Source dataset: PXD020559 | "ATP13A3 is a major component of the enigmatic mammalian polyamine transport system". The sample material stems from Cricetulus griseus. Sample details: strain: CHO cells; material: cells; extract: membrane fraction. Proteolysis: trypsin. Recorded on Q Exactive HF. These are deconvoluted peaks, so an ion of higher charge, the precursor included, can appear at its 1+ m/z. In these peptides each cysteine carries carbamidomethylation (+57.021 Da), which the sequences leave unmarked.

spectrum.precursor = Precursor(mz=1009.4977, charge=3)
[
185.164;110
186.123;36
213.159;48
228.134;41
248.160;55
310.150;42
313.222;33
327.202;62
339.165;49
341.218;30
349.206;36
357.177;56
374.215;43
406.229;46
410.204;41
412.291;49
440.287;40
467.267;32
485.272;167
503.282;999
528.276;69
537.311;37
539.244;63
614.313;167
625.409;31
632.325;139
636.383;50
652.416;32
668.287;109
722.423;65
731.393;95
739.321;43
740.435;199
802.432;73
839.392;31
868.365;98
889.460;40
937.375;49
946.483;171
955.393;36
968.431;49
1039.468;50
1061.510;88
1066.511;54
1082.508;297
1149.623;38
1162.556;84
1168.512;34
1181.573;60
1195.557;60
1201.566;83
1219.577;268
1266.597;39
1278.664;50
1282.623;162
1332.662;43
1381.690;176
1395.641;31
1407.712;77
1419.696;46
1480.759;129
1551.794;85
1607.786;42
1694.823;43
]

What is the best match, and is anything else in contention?
VLGGLGKDPPSQEEAESLGTDGSAVEPGTTK [confident, 99%]

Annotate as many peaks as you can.
248.16 [y2], 349.21 [y3], 406.23 [y4], 503.28 [y5], 632.33 [y6], 731.39 [y7], 802.43 [y8], 889.46 [y9], 946.48 [y10], 1061.51 [y11], 1162.56 [y12], 1219.58 [y13], 1332.66 [y14], 1419.70 [y15], 213.16 [b2], 327.20 [b4], 440.29 [b5], 740.44 [b8], 1149.62 [b12], 1278.66 [b13], 1407.71 [b14], 1607.79 [b16], 1694.82 [b17], 485.27 [y5-H2O], 614.31 [y6-H2O], 722.42 [b8-H2O], 185.16 [a2], 412.29 [a5], 186.12 [int GK], 228.13 [int LGG], 341.22 [int LGGL], 357.18 [int PGTT], 410.20 [int PPSQ], 539.24 [int PPSQE], 668.29 [int PPSQEE]

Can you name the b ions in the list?
b2, b4, b5, b8, b12, b13, b14, b16 and b17.

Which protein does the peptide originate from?
Condensin complex subunit 2 (Ncaph, A0A9J7JTW2), residues 173 to 203.

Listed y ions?
y2, y3, y4, y5, y6, y7, y8, y9, y10, y11, y12, y13, y14 and y15.